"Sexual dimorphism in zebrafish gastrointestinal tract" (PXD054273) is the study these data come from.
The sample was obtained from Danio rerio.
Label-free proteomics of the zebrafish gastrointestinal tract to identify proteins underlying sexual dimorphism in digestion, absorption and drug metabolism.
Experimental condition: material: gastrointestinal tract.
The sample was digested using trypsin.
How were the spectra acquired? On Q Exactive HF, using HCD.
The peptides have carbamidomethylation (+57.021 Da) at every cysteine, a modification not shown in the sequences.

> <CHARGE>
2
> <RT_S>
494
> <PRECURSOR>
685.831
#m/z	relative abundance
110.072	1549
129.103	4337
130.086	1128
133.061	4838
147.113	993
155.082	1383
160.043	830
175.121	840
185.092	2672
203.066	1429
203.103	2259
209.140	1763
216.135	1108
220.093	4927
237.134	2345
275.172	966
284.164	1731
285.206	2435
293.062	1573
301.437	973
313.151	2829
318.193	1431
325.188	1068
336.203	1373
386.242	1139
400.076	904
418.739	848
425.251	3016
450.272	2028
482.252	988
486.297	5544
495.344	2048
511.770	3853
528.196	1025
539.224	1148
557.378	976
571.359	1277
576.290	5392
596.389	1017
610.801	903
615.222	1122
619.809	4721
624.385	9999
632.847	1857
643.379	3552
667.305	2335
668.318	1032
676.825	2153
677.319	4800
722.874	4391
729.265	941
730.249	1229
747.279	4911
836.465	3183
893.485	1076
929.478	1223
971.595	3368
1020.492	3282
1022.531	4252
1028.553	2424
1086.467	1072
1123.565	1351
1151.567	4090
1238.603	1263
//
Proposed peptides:
  RKPLEPDGEESN: 99%
Calculated mass: 1369.6474 Da | Matched intensity: 49% | Bond coverage: 8 of 11 | Protein match: Cationic amino acid transporter 2 family protein (zgc:175280, A9JTI3) | Organism: Danio rerio | Observed mass: 1369.647 Da | Specificity: one end was not made by the enzyme | Order not shown by the fragments: R1-K2, P3-L4, P6-D7
Annotation: y1 (133.061) | y2 (220.093) | y7 (747.279) | y10 (1086.467) | b2 (285.206) | b4 (495.344) | b5 (624.385) | b7 (836.465) | b7 2+ (418.739) | b8 (893.485) | b9 (1022.531) | b9 2+ (511.770) | b10 (1151.567) | b10 2+ (576.290) | b11 (1238.603) | b11 2+ (619.809) | y2-NH3 (203.066) | y7-H2O (729.265) | y7-NH3 (730.249) | b11-H2O 2+ (610.801) | a5 (596.389) | parent-H2O 2+ (676.825) | parent-NH3 2+ (677.319) | PDGEE internal (528.196)